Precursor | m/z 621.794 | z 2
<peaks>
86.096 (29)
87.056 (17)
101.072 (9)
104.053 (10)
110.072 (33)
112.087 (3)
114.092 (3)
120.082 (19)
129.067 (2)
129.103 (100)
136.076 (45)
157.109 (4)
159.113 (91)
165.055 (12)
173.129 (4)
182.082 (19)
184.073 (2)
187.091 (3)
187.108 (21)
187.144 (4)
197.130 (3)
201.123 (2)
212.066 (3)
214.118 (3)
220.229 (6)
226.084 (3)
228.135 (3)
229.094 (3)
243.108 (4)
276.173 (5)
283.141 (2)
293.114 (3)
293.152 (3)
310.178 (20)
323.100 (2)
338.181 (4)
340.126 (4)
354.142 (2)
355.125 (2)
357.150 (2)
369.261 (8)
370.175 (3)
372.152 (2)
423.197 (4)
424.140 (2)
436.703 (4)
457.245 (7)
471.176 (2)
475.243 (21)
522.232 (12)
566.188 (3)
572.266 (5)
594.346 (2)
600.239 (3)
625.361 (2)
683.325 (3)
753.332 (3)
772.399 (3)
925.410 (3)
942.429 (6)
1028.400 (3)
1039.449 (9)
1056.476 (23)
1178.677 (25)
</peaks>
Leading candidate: SVNNQQDFKY
Probability correct: 0.99
Mods: none
Molecular formula: C54H79N15O19
Calculated mass: 1241.5677 Da
Neutral mass: 1241.573 Da
Order taken from the database: S1-V2, N4-Q6
Matched peaks: 87.056 (imm. N) | 101.072 (imm. Q) | 120.082 (imm. F) | 136.076 (imm. Y) | 159.113 (a2) | 182.082 (y1) | 187.108 (b2) | 214.118 (internal VN) | 229.094 (internal NN) | 243.108 (internal NQ) | 276.173 (internal FK) | 283.141 (b3-H2O) | 293.152 (y2-NH3) | 310.178 (y2) | 357.150 (internal NNQ) | 372.152 (internal QQD) | 457.245 (y3) | 572.266 (y4) | 925.410 (y7-NH3) | 942.429 (y7) | 1039.449 (y8-NH3) | 1056.476 (y8)

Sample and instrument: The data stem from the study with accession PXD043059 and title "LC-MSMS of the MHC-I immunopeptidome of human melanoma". Biological source: Homo sapiens. Experimental condition: extract: MHC class I immunoprecipitated peptides. Prep note: protease digestion skipped. Run on orbitrap.